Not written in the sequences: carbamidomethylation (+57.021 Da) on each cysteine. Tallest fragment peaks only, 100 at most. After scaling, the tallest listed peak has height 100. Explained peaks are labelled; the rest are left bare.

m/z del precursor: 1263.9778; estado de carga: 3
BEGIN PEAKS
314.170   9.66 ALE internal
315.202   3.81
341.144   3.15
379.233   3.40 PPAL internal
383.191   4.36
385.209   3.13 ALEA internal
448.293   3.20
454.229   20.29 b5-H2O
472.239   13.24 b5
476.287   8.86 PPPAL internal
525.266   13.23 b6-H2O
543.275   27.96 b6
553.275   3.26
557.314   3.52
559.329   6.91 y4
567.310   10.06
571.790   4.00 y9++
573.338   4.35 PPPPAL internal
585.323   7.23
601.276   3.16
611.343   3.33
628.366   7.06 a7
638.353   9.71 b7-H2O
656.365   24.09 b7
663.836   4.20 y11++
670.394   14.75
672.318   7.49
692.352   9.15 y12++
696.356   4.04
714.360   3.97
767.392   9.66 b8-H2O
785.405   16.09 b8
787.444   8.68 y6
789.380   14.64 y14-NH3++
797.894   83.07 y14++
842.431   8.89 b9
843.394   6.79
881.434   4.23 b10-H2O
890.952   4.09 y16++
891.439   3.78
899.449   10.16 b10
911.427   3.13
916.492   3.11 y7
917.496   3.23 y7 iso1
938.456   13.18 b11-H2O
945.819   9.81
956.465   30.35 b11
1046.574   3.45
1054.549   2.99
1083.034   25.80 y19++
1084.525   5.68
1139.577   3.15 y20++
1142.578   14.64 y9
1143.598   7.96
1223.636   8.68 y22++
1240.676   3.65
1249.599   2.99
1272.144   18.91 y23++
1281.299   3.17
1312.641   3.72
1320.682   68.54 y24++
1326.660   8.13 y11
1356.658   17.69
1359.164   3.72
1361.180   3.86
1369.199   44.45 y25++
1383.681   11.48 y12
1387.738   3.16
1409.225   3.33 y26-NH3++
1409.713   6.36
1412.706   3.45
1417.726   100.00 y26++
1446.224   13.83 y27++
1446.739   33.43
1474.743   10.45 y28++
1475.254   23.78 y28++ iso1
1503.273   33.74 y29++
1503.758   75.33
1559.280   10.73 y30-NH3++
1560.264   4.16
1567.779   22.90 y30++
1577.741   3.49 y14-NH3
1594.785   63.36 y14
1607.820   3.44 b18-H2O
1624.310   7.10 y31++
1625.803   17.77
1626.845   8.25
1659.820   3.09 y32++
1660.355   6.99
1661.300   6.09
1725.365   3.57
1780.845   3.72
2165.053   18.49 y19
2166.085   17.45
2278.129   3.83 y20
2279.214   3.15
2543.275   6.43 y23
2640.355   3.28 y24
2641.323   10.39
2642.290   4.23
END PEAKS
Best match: ASALEALEGGGPPPPPALPTWSVPNGPSPEEVEQQKR (prob. 0.99)
Modified residues: none; Monoisotopic mass: 3788.9010 Da; Matched intensity: 71%; Backbone bonds with an ion: 21 of 36; Taxon: Homo sapiens; Precursor neutral mass: 3788.912 Da

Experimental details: The sample was prepared from Homo sapiens. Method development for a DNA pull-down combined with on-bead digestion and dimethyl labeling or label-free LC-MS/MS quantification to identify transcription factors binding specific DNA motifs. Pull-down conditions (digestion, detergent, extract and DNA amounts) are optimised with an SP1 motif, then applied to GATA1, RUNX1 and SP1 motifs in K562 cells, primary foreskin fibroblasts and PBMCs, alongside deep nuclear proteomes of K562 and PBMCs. Recorded for this sample: material: peripheral blood mononuclear cell nuclear extract; treatment: none (nuclear proteome); extract: nuclear extract, FASP digest; method: label-free, SAX fractionation; fraction: SAX pH 3. The method of fragmentation was HCD.